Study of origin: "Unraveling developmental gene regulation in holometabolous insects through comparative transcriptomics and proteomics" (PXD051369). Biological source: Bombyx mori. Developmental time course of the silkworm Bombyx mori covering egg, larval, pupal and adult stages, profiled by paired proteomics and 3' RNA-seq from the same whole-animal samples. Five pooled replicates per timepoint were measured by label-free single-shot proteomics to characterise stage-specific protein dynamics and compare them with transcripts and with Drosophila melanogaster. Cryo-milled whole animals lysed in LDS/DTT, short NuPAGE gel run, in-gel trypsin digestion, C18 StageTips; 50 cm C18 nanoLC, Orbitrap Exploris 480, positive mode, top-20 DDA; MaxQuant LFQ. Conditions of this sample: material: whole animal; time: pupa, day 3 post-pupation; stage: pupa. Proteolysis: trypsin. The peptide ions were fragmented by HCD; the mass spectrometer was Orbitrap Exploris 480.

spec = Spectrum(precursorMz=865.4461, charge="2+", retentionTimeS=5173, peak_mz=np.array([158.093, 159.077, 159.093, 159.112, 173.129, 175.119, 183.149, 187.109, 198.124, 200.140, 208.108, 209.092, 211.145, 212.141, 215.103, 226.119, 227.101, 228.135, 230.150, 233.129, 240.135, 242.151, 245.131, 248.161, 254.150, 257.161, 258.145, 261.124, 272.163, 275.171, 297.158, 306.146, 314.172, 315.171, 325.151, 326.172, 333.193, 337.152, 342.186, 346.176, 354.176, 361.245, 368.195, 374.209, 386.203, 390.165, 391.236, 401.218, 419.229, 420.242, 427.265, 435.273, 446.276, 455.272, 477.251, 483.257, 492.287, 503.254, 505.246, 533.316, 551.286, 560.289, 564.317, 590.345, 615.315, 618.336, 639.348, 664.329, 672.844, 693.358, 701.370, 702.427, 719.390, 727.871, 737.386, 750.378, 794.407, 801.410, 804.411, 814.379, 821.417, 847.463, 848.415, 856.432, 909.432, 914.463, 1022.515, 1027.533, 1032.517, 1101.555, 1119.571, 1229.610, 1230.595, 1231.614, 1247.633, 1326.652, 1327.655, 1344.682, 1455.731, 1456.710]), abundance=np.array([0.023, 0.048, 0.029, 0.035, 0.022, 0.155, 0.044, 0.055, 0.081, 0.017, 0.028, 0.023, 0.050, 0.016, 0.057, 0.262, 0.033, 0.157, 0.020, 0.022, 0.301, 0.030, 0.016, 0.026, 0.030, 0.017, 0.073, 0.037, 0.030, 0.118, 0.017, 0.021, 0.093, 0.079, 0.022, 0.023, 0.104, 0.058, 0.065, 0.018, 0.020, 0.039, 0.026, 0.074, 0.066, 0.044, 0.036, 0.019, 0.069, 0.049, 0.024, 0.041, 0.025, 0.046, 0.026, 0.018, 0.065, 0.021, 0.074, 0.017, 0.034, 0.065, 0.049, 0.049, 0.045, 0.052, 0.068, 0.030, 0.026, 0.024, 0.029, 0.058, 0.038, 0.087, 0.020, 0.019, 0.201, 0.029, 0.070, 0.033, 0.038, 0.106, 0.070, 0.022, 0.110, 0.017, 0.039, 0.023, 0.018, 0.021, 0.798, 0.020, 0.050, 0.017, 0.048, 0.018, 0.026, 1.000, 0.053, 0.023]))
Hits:
* ASVQPQPLDTEEFIR	99%
Mods: none
Theoretical neutral mass: 1728.8683 Da
Precursor error: +5.4 ppm
Matched intensity: 64%
Cleavages seen: 12 of 14
Observed mass: 1728.878 Da
Order taken from the database: A1-S2, F13-I14
Peak identities:
y1-NH3: 158.093
b2: 159.077
SV-CO internal: 159.112
y1: 175.119
PL-CO internal: 183.149
SV internal: 187.109
QP-CO internal: 198.124
VQ-CO internal: 200.140
PL internal: 211.145
QP internal: 226.119
VQ internal: 228.135
a3: 230.150
b3-H2O: 240.135
b3: 258.145
PLD internal: 326.172
QPQ internal: 354.176
b4-H2O: 368.195
b4: 386.203
y3: 435.273
b5: 483.257
y8-NH3²⁺: 503.254
y9-H2O²⁺: 551.286
y9²⁺: 560.289
y4: 564.317
y10-H2O²⁺: 615.315
y11-NH3²⁺: 664.329
y11²⁺: 672.844
y5: 693.358
y12-H2O²⁺: 727.871
y6: 794.407
y14-NH3²⁺: 821.417
precursor-H2O²⁺: 856.432
y7: 909.432
y8: 1022.515
y9-H2O: 1101.555
y9: 1119.571
y10-H2O: 1229.610
y10-NH3: 1230.595
y10: 1247.633
y11-NH3: 1327.655
y11: 1344.682